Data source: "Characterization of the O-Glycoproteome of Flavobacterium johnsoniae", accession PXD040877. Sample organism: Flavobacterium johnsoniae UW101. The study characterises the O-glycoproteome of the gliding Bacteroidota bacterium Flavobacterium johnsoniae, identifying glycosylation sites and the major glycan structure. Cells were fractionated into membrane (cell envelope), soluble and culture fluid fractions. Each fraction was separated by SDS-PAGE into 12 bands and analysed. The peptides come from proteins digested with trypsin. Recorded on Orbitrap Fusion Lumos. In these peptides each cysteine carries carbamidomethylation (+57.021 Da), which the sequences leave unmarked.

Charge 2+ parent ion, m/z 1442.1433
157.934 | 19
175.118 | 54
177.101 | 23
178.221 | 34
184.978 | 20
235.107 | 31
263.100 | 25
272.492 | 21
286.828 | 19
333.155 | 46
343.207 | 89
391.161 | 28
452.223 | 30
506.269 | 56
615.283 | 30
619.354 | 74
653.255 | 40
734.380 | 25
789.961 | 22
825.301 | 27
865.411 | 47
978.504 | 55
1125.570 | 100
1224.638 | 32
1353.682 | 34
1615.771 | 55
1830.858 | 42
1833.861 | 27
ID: DFADGFAESLSQFDEVFLMDIYPAR
Match probability: 0.90
Modifications: none
Molecular formula: C132H187N29O42S
Theoretical neutral mass: 2882.3109 Da
Mass error: -13.5 ppm
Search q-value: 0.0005
Protein: UDP-N-acetylmuramate--L-alanine ligase (murC, A5FIY4)
Protein's organism: Flavobacterium johnsoniae
Measured neutral mass: 2882.272 Da
Peak identities: 175.12 y1, 235.11 a2, 263.10 b2, 343.21 y3, 391.16 int QFD, 506.27 y4, 619.35 y5, 653.26 b6, 734.38 y6, 865.41 y7, 978.50 y8, 1125.57 y9, 1224.64 y10, 1353.68 y11, 1615.77 y13, 1830.86 y15